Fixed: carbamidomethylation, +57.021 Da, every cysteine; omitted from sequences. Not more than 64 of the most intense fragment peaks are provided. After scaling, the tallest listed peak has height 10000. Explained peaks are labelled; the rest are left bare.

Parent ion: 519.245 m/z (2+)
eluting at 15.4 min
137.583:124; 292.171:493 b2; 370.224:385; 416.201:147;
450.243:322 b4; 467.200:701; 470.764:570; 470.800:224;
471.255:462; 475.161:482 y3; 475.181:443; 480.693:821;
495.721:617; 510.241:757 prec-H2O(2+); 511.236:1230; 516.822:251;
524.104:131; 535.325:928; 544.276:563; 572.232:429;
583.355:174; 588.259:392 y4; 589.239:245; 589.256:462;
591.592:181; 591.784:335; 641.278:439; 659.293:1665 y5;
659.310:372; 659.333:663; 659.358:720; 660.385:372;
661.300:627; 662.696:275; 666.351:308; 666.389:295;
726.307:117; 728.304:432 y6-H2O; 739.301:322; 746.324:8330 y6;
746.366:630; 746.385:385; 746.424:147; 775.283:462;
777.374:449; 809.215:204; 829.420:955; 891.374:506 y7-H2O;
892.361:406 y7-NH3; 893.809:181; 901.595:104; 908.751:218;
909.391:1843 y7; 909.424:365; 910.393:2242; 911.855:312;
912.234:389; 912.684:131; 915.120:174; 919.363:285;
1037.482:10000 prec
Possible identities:
1. KYSAIY[+79.9663]GR	high
Chemical formula: C44H69N12O15P; Theoretical neutral mass: 1036.4743 Da; Bonds covered: 5 of 7; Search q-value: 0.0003; Protein: NGFI-A-binding protein 1 (NAB1, Q13506); Residues: 251-258; Precursor neutral mass: 1036.475 Da; Residues the ladder does not order: Y6-R8

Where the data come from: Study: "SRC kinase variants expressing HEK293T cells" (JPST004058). In terms of species, the sample is from Homo sapiens. Experimental condition: strain: HEK293T; material: cell lysate; extract: TiO2 phosphopeptide enrichment. The digestion used trypsin.